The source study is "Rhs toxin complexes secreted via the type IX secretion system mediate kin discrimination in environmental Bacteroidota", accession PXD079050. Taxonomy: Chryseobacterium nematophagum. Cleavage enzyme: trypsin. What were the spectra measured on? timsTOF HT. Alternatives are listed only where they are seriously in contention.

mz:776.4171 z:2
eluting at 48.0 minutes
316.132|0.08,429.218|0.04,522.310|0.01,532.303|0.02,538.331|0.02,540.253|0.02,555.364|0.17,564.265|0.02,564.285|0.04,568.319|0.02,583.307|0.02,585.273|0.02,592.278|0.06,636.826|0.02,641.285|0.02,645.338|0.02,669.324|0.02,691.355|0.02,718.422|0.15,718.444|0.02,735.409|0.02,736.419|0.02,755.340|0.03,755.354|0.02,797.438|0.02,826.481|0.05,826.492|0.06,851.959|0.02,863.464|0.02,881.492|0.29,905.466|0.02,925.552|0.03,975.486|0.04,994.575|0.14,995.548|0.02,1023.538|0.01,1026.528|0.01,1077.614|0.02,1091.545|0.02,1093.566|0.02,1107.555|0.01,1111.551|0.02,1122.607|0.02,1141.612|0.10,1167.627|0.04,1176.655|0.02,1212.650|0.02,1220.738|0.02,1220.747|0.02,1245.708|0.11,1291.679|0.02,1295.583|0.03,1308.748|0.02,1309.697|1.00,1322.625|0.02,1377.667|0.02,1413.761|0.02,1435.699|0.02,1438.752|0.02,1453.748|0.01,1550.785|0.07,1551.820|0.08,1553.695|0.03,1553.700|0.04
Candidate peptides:
  EIPAM[+15.9949]IYYPVALR - 98%
Molecular formula: C73H114N16O19S; Matched intensity: 64%; Cleavages seen: 7 of 12; Neutral mass: 1550.820 Da
Peak identities:
* 316.132 = PAM[+15.9949] internal
* 429.218 = IPAM[+15.9949] internal
* 540.253 = b5-H2O
* 555.364 = y5
* 718.422 = y6
* 881.492 = y7
* 994.575 = y8
* 1077.614 = y9-CH4SO
* 1141.612 = y9
* 1212.650 = y10
* 1245.708 = y11-CH4SO
* 1309.697 = y11
* 1551.820 = precursor